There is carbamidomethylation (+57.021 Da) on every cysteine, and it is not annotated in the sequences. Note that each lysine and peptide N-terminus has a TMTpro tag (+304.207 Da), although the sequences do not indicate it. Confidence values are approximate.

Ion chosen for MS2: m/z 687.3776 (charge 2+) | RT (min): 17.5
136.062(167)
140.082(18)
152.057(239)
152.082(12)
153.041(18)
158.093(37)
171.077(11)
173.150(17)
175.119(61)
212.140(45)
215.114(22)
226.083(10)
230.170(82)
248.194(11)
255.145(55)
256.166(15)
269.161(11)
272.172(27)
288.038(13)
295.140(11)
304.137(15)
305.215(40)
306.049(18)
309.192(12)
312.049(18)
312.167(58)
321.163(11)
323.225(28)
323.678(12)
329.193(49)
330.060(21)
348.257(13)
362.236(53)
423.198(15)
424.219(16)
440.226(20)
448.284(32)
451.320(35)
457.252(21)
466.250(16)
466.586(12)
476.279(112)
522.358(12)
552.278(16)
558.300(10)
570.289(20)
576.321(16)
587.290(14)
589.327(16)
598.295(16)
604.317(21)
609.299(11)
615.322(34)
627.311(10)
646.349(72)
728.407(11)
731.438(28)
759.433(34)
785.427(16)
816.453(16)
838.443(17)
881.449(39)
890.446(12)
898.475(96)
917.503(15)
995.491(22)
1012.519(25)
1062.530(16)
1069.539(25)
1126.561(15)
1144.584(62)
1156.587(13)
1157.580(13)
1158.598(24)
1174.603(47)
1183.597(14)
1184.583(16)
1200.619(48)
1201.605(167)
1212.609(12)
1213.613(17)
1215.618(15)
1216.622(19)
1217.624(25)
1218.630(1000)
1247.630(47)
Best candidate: GNP(ox)GIGTQGPR - 90%
Explained intensity: 28%; Backbone bonds with an ion: 10 of 10; Source protein: Collagen alpha-1(XIV) chain (Col14a1, Q80X19); Protein's organism: Mus musculus; Order taken from the database: none
Explained peaks: b2 at 476.279; y9 at 898.475; b4 at 646.349; y1 at 175.119; y3-17 at 312.167; y2-17 at 255.145; b1 at 362.236; y3 at 329.193; cleaved tag at 305.215; y9-17 at 881.449; y1-17 at 158.093; y6 at 615.322; b5 at 759.433; a2 at 448.284; a5 at 731.438; y2 at 272.172; y10 at 1012.519; y10-17 at 995.491; y4 at 457.252; y4-17 at 440.226; int P(ox)GIGTQ at 570.289; b6 at 816.453; y8 at 785.427; y6-17 at 598.295; b3 at 589.327; b7 at 917.503; y7 at 728.407; y5 at 558.300

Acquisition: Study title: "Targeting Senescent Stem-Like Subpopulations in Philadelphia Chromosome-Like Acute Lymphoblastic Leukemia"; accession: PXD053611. Origin (species): Mus musculus. Experimental condition: run type: fraction series; material: leukemia cells from xenograft; health: CRLF2-rearranged Ph-like B-cell acute lymphoblastic leukemia; treatment: ruxolitinib in vivo; extract: TiO2 phosphopeptide enrichment; mixed channels: ruxolitinib 0, 3, 7, 28, 56 days in two xenograft models; fraction: 13. Digest: trypsin. Instrument used: Q Exactive HF. Fragmentation used: HCD.